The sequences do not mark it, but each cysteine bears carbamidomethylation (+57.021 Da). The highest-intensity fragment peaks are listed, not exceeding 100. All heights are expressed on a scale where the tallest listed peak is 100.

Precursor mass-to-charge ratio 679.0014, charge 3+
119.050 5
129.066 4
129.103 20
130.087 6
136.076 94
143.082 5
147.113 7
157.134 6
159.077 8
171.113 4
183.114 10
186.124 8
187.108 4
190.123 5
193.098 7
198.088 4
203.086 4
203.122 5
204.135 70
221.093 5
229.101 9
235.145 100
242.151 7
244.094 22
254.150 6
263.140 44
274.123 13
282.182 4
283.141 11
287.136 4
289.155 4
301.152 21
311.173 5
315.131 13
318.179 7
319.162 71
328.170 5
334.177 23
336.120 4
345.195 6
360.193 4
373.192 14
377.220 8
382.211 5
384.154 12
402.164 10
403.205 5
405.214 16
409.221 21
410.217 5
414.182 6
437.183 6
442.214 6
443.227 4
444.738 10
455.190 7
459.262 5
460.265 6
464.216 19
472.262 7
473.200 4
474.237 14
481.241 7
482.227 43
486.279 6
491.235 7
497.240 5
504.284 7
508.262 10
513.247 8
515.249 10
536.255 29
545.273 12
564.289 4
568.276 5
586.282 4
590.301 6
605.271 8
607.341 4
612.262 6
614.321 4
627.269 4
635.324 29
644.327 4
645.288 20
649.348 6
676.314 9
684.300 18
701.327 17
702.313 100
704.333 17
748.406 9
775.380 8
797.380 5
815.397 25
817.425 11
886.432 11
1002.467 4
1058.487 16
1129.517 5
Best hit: YVAAMVLSAAGDALGYYN(deam)GK 0.99
Molecular formula: C92H139N21O29S
Theoretical neutral mass: 2033.9768 Da
Error: +2.7 ppm
Backbone bonds with an ion: 16 of 19
Protein's organism: Homo sapiens
Precursor neutral mass: 2033.982 Da
Peak identities: [(129.066, "int(AG)"), (129.103, "y1-H2O"), (130.087, "y1-NH3"), (136.076, "Y immonium"), (143.082, "int(AA)"), (147.113, "y1"), (159.077, "int(SA)"), (171.113, "int(VA)"), (186.124, "y2-H2O"), (187.108, "y2-NH3"), (193.098, "int(GY-CO)"), (203.086, "int(AM)"), (204.135, "y2"), (221.093, "int(GY)"), (235.145, "a2"), (242.151, "int(VAA)"), (244.094, "int(AGD)"), (263.140, "b2"), (274.123, "int(AAM)"), (287.136, "int(SAAG)"), (301.152, "y3-H2O"), (315.131, "int(AAGD)"), (319.162, "y3"), (334.177, "b3"), (336.120, "int(YN(deam)G)"), (373.192, "int(VAAM)"), (377.220, "a4"), (384.154, "int(GYY)"), (405.214, "b4"), (464.216, "y4-H2O"), (482.227, "y4"), (497.240, "int(LGYY)"), (508.262, "a5"), (536.255, "b5"), (635.324, "b6"), (645.288, "y5"), (702.313, "y6"), (748.406, "b7"), (815.397, "y7"), (817.425, "b8-H2O"), (886.432, "y8"), (1058.487, "y10"), (1129.517, "y11")]

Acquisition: This sample is of Homo sapiens origin. The digest was prepared with trypsin. Fragmentation technique: HCD.